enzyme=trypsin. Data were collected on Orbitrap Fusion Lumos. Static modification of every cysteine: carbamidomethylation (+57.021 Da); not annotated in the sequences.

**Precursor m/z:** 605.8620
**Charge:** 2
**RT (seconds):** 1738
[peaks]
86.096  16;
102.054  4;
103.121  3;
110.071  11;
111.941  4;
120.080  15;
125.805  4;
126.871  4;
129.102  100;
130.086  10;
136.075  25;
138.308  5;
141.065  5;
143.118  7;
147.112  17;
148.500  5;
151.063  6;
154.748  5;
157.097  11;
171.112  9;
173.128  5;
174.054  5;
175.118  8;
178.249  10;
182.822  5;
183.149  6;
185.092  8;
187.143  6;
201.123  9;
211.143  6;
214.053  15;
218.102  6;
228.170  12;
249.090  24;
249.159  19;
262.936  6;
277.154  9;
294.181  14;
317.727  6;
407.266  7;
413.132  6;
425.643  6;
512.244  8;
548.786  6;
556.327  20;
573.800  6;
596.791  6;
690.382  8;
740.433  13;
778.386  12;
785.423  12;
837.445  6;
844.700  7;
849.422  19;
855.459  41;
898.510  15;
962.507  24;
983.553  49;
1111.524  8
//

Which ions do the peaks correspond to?
y(1)+ +K 147.11, y(2)+ +F 294.18, y(3)+ +L 407.27, y(6)+ +SVF 740.43, y(7)+ +D 855.46, y(8)+ +K 983.55, y(9)++ +K 556.33, b(2)+ +VK 228.17, y(1)-H2O+ 129.10, y(1)-NH3+ 130.09, y(2)-NH3+ 277.15, y(7)-H2O+ 837.45, b(2)-NH3+ 211.14, immonium L/I 86.10, immonium F 120.08

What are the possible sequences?
VKKDSVFLFK
ID confidence: high

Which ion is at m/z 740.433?
mz=740.433; ion=y(6)+; description=the last 6 residues (SVFLFK), charge 1+